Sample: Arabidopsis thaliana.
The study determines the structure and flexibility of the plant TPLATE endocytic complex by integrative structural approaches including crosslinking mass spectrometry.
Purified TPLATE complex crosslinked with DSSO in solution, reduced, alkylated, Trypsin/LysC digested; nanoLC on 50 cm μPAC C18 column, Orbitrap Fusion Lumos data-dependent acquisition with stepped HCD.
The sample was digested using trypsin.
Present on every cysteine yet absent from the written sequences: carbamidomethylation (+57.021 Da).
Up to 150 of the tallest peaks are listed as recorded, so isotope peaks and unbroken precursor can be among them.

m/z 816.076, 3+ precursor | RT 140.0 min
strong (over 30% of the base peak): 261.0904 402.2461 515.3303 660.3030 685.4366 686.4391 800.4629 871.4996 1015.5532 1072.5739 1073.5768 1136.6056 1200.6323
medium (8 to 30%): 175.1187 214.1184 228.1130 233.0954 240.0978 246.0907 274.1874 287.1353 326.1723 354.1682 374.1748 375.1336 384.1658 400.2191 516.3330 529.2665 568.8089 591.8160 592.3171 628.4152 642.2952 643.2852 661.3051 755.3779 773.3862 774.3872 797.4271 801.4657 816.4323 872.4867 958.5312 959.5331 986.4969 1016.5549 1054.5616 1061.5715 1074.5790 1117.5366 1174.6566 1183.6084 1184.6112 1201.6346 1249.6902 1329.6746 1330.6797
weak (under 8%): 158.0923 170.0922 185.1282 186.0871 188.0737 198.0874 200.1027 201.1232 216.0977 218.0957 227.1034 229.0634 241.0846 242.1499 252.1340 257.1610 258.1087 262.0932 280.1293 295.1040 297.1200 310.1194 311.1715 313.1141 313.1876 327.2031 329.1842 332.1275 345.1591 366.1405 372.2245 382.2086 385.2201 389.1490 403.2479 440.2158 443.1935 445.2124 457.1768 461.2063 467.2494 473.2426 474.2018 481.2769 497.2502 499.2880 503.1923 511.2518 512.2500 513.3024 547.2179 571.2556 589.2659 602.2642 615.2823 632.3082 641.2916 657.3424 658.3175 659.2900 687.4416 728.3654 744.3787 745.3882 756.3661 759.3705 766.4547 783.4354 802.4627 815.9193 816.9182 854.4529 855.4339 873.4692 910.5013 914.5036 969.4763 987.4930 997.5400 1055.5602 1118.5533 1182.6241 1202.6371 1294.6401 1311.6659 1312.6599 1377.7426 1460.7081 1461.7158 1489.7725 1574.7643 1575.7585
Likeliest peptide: MELSQAIVNMEQGGSADGLLQVR (secure)
Elemental formula: C101H172N30O36S2 | Calculated monoisotopic mass: 2445.1992 Da | Explained intensity: 76% | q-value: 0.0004 | Order not fixed by the main ion series: M1-E2
Assignments: 158.0923 (y(1)-NH3); 175.1187 (y(1)); 185.1282 (internal AI); 186.0871 (internal QG); 198.0874 (internal SQ-H2O); 200.1027 (internal QA); 201.1232 (internal LS); 214.1184 (internal VN); 216.0977 (internal SQ); 218.0957 (internal NM-CO); 233.0954 (a(2)); 240.0978 (internal EQ-H2O); 242.1499 (internal LQ); 246.0907 (internal NM); 257.1610 (y(2)-NH3); 258.1087 (internal EQ); 261.0904 (b(2)); 262.0932 (b(2)+i); 274.1874 (y(2)); 287.1353 (internal SQA); 311.1715 (internal LSQ-H2O); 313.1876 (internal QAI); 327.2031 (internal IVN); 329.1842 (internal LSQ); 345.1591 (internal VNM); 374.1748 (b(3)); 375.1336 (internal NME); 385.2201 (y(3)-NH3); 389.1490 (internal MEQ); 400.2191 (internal LSQA); 402.2461 (y(3)); 403.2479 (y(3)+i); 443.1935 (b(4)-H2O); 461.2063 (b(4)); 474.2018 (internal VNME); 503.1923 (internal NMEQ); 515.3303 (y(4)); 516.3330 (y(4)+i); 571.2556 (b(5)-H2O); 589.2659 (b(5)); 591.8160 (y(12)-H2O²⁺); 592.3171 (y(12)-H2O²⁺+i); 628.4152 (y(5)); 632.3082 (a(6)); 642.2952 (b(6)-H2O); 660.3030 (b(6)); 661.3051 (b(6)+i); 685.4366 (y(6)); 686.4391 (y(6)+i); 687.4416 (y(6)+2i); 745.3882 (a(7)); 755.3779 (b(7)-H2O); 756.3661 (b(7)-NH3); 773.3862 (b(7)); 774.3872 (b(7)+i); 783.4354 (y(7)-NH3); 800.4629 (y(7)); 801.4657 (y(7)+i); 802.4627 (y(7)+2i); 855.4339 (b(8)-NH3); 871.4996 (y(8)); 958.5312 (y(9)); 959.5331 (y(9)+i); 969.4763 (b(9)-NH3); 986.4969 (b(9)); 987.4930 (b(9)+i); 997.5400 (y(10)-H2O); 1015.5532 (y(10)); 1016.5549 (y(10)+i); 1054.5616 (y(11)-H2O); 1055.5602 (y(11)-H2O+i); 1072.5739 (y(11)); 1073.5768 (y(11)+i); 1074.5790 (y(11)+2i); 1117.5366 (b(10)); 1182.6241 (y(12)-H2O); 1183.6084 (y(12)-NH3); 1184.6112 (y(12)-NH3+i); 1200.6323 (y(12)); 1201.6346 (y(12)+i); 1202.6371 (y(12)+2i); 1311.6659 (y(13)-H2O); 1312.6599 (y(13)-H2O+i); 1329.6746 (y(13)); 1330.6797 (y(13)+i); 1460.7081 (y(14)); 1461.7158 (y(14)+i); 1574.7643 (y(15)); 1575.7585 (y(15)+i)